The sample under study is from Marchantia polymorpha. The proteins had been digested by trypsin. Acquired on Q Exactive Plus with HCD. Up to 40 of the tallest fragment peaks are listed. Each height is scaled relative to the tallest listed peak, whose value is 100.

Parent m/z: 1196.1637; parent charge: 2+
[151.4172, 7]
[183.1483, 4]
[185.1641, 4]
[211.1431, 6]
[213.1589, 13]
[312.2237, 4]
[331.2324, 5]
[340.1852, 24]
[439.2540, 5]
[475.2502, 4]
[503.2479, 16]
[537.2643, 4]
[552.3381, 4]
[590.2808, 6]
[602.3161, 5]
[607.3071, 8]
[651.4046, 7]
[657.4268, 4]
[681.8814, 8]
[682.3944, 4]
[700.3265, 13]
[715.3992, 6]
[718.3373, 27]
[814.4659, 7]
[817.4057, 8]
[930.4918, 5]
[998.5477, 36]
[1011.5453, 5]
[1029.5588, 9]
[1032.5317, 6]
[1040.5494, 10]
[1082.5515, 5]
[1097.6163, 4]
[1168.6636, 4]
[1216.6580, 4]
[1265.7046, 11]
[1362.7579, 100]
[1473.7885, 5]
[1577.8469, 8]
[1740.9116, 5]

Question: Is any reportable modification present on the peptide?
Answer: No, nothing to report.

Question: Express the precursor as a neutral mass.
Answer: 2390.313 Da, i.e. (m/z − 1.00728) × 2.

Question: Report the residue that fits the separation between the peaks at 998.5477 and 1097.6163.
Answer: The step is 99.0686; valine (V) has residue mass 99.0684 and matches it.

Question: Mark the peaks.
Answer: 183.15 int PL-CO, 185.16 a2, 211.14 int PL, 213.16 b2, 312.22 b3, 331.23 y3, 340.19 int PLE, 439.25 int VPLE, 503.25 int PLEY, 590.28 int PLEYS, 651.40 b6, 657.43 y6, 681.88 y13++, 718.34 int PLEYSQ, 814.47 b7, 998.55 y9, 1011.55 b9-H2O, 1029.56 b9, 1040.55 y19++, 1097.62 y10, 1265.70 y12, 1362.76 y13, 1473.79 b14-NH3, 1577.85 y15, 1740.91 y16

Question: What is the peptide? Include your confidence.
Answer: VIVPLEYSQPPAVPEDLNVAIK, 99%

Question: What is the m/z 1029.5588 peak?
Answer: For m/z 1029.5588, the assignment is b9: the first 9 residues (VIVPLEYSQ), charge 1+.

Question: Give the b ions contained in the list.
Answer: b2, b3, b6, b7 and b9.

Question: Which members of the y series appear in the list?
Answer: y3, y6, y9, y10, y12, y13, y15, y16 and y19.

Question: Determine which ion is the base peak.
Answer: The ion at m/z 1362.7579 is y13, corresponding to the last 13 residues (PPAVPEDLNVAIK), charge 1+.